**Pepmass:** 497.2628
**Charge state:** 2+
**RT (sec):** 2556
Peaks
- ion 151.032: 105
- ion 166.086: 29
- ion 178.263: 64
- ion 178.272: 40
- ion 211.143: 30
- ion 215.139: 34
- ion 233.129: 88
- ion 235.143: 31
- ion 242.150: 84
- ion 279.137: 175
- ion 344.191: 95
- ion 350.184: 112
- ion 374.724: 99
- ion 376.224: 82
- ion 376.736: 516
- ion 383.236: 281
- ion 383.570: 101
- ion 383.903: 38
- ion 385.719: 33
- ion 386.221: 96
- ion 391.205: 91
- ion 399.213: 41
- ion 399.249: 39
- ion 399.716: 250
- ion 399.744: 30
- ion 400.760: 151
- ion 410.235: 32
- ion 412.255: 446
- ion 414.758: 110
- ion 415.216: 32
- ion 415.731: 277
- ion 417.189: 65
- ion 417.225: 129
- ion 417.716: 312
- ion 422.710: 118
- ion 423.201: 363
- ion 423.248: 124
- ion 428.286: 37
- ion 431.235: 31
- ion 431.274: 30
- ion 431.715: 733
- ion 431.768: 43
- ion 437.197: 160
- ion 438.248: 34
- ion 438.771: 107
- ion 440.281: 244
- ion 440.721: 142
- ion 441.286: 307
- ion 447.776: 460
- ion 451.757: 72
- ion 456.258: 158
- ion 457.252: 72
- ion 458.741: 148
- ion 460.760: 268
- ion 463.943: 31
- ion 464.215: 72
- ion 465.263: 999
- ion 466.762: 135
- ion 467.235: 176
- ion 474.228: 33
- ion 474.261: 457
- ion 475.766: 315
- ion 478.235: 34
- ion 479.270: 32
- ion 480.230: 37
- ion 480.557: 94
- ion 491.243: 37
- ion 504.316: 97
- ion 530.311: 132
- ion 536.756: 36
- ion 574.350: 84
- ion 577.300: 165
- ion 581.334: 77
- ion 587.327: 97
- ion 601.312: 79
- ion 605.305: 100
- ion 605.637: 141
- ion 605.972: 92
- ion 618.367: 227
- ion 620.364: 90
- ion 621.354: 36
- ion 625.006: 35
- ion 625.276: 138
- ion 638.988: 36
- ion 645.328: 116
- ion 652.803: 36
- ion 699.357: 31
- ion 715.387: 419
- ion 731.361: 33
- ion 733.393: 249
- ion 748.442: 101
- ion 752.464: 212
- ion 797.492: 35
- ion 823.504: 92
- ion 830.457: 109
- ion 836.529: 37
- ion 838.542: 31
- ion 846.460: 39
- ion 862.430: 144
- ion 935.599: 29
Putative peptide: YPRLGQM(ox)I
Reliability: 0.99
Alternative assignments: -
Modified residues: oxidation on M7; Elemental formula: C44H72N12O12S; Mass error: -0.3 ppm; Matched intensity: 32%; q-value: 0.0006; Protein: Nck-associated protein 1 (NCKAP1, Q9Y2A7); Location: 175-182; Observed mass: 992.511 Da; Residues the ladder does not order: none
Peak labels:
465.263  parent-CH4SO²⁺
431.715  b(7)²⁺
715.387  b(6)
423.201  b(7)-NH3²⁺
415.731  y(7)²⁺
733.393  y(6)
279.137  y(2)
577.300  y(5)
862.430  b(7)
530.311  b(4)
417.225  b(3)
422.710  b(7)-H2O²⁺
830.457  y(7)
587.327  b(5)
233.129  a(2)
464.215  y(4)
399.213  b(3)-H2O
215.139  y(2)-CH4SO
699.357  internal PRLGQM(ox)

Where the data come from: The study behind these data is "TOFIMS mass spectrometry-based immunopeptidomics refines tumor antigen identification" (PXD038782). The sample analysed here came from Homo sapiens. Sample details: extract: HLA ligand immunoaffinity purification; method: Orbitrap Fusion Lumos DDA. Measurement was carried out with no protease digestion. Fragmentation used: CID.